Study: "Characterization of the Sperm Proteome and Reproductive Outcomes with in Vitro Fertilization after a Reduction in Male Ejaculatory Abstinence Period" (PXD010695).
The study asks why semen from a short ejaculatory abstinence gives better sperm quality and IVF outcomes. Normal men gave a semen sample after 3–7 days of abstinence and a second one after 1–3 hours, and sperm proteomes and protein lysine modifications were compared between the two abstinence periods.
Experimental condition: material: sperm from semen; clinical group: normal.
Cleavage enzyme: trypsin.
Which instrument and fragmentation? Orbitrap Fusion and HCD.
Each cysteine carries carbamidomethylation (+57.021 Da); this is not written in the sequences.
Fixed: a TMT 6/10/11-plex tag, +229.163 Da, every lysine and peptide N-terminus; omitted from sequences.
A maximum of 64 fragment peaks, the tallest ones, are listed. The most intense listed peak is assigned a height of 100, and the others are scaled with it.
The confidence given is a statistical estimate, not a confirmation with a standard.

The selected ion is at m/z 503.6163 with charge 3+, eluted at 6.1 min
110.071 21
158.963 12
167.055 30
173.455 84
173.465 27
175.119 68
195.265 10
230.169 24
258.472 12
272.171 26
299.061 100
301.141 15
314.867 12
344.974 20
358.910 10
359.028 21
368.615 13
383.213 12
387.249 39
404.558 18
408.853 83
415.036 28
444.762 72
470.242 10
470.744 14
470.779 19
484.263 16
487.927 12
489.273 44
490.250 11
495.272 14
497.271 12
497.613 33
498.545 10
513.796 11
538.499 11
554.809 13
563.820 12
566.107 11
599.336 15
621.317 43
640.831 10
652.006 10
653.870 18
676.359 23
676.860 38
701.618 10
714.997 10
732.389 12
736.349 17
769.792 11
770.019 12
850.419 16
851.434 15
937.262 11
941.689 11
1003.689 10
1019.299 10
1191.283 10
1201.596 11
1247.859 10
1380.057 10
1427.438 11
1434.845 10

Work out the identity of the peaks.
immonium H at 110.071; y1 at 175.119; cleaved tag at 230.169; y3 at 383.213; b3++ at 387.249; b4++ at 444.762; y4 at 484.263; parent-H2O+++ at 497.613; b6-H2O++ at 554.809; b6++ at 563.820; b7++ at 599.336; y5 at 621.317; y6 at 736.349

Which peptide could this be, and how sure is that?
KADN[Deamidated]HTAHR
Probability correct: 0.99

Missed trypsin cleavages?
Yes: after K1 (1 in all).

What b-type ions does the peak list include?
b3, b4, b6 and b7.